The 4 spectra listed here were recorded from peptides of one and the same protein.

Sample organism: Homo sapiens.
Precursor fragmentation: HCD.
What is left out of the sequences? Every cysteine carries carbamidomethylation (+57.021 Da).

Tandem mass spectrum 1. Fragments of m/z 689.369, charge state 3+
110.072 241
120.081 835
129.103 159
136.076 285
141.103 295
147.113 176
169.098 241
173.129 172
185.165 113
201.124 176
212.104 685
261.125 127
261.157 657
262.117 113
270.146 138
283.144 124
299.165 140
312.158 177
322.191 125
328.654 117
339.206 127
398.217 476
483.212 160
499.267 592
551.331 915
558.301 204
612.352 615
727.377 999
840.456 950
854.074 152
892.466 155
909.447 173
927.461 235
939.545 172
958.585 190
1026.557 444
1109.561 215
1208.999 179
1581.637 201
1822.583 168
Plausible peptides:
1. APNPDVFVSLSVLDITHNK (confident)
Annotated peaks:
110.07	imm. H
120.08	imm. F
129.10	y1-H2O
141.10	a2
147.11	y1
169.10	b2
173.13	int SL-CO
201.12	int SL
212.10	int PN
261.16	y2
283.14	b3
312.16	int PDV
398.22	y3
499.27	y4
612.35	y5
727.38	y6
840.46	y7
909.45	b9-H2O
927.46	b9
1026.56	y9
1109.56	b11-H2O

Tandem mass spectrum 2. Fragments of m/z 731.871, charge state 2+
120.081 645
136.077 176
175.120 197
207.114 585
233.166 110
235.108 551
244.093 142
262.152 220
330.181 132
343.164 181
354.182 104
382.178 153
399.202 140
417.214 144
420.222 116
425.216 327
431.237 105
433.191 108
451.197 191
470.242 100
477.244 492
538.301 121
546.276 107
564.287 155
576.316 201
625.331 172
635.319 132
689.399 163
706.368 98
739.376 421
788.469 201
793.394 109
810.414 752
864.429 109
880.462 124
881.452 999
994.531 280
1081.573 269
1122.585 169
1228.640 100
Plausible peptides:
1. SFFSLAANSLYSR (confident)
Annotated peaks:
120.08	imm. F
136.08	imm. Y
175.12	y1
207.11	a2
235.11	b2
262.15	y2
354.18	a3
382.18	b3
425.22	y3
451.20	b4-H2O
538.30	y4
564.29	b5-H2O
625.33	y5
635.32	b6-H2O
739.38	y6
793.39	y7-NH3
810.41	y7
864.43	y8-NH3
881.45	y8
994.53	y9
1081.57	y10
1228.64	y11

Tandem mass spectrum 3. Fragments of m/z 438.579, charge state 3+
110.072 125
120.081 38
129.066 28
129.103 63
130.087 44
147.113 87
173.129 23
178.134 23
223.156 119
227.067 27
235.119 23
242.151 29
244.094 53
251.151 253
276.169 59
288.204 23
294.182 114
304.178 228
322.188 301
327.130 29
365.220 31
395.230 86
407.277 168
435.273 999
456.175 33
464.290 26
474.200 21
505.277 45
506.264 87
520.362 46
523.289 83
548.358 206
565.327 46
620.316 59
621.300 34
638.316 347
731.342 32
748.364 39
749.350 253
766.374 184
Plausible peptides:
1. HIAIIQDQTFK (confident)
Annotated peaks:
110.07	imm. H
120.08	imm. F
129.10	y1-H2O
130.09	y1-NH3
147.11	y1
223.16	a2
242.15	int IQ
244.09	int QD
251.15	b2
294.18	y2
304.18	b3-H2O
322.19	b3
395.23	y3
407.28	a4
435.27	b4
505.28	y4-H2O
506.26	y4-NH3
520.36	a5
523.29	y4
548.36	b5
638.32	y5
748.36	y6-H2O
749.35	y6-NH3
766.37	y6

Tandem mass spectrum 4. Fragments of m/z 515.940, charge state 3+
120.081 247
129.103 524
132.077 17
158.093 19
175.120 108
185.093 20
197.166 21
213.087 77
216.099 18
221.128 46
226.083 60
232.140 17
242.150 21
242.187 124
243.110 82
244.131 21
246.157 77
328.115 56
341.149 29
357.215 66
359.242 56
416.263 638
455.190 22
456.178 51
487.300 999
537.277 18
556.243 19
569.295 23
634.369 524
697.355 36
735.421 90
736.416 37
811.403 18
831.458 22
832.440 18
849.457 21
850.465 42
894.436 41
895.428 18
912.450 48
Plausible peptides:
1. IKDPDQNTFAGLAR (confident)
Annotated peaks:
120.08	imm. F
158.09	y1-NH3
175.12	y1
185.09	int DP-CO
213.09	int DP
216.10	int NT
242.15	int AGL
242.19	b2
243.11	int QN
244.13	int KD
246.16	y2
328.12	int DPD
341.15	int PDQ
357.22	b3
359.24	y3
416.26	y4
455.19	int PDQN
456.18	int DPDQ
487.30	y5
556.24	int PDQNT
569.30	b5
634.37	y6
697.36	b6
735.42	y7
811.40	b7
831.46	y8-H2O
832.44	y8-NH3
849.46	y8
894.44	b8-H2O
895.43	b8-NH3
912.45	b8

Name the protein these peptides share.
Toll-like receptor 5 (TLR5, O60602).

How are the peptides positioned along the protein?
SFFSLAANSLYSR (199-211), IKDPDQNTFAGLAR (274-287), HIAIIQDQTFK (371-381), APNPDVFVSLSVLDITHNK (562-580).

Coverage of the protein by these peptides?
Residues covered: 57; residues in the protein: 858; coverage: 7%.